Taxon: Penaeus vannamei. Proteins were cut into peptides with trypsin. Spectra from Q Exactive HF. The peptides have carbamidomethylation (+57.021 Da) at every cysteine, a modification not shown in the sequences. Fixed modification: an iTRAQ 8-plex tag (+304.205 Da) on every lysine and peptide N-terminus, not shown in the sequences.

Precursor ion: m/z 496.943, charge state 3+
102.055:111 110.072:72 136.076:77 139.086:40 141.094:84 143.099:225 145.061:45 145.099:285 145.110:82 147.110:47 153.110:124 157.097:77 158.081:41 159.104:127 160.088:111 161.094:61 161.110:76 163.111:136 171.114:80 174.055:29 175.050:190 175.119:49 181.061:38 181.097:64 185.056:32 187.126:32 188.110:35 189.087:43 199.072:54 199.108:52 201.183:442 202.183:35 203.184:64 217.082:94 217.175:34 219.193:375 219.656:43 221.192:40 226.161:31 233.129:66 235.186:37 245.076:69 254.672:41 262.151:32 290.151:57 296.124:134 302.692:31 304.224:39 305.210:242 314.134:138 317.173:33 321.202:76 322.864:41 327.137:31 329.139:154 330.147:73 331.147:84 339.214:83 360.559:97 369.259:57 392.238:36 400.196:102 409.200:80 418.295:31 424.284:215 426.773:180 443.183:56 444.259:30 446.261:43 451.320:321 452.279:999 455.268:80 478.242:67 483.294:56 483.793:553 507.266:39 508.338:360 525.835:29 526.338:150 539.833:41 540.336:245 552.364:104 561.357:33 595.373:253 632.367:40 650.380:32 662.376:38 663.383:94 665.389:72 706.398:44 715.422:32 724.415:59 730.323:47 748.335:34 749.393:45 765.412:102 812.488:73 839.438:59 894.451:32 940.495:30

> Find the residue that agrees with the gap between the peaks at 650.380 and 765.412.
The residue mass of aspartate (D) is 115.027, which matches the gap of 115.032.

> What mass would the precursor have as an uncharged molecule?
The expression (m/z − 1.00728) × 3 evaluates to 1487.807 Da.

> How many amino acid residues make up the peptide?
8 residues long.

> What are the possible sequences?
FPTDESGK
ID confidence: 0.99

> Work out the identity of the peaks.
[(451.320, "y1"), (226.161, "y1^2+"), (508.338, "y2"), (254.672, "y2^2+"), (595.373, "y3"), (724.415, "y4"), (839.438, "y5"), (940.495, "y6"), (452.279, "b1"), (650.380, "b3"), (765.412, "b4"), (894.451, "b5"), (706.398, "y4-H2O"), (632.367, "b3-H2O"), (424.284, "a1"), (296.124, "int(PTD-H2O)"), (314.134, "int(PTD)"), (102.055, "imm(E)"), (305.210, "whole tag")]

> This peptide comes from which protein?
Prostaglandin F synthase (C7M84_010566, A0A3R7MA04), residues 418 to 425.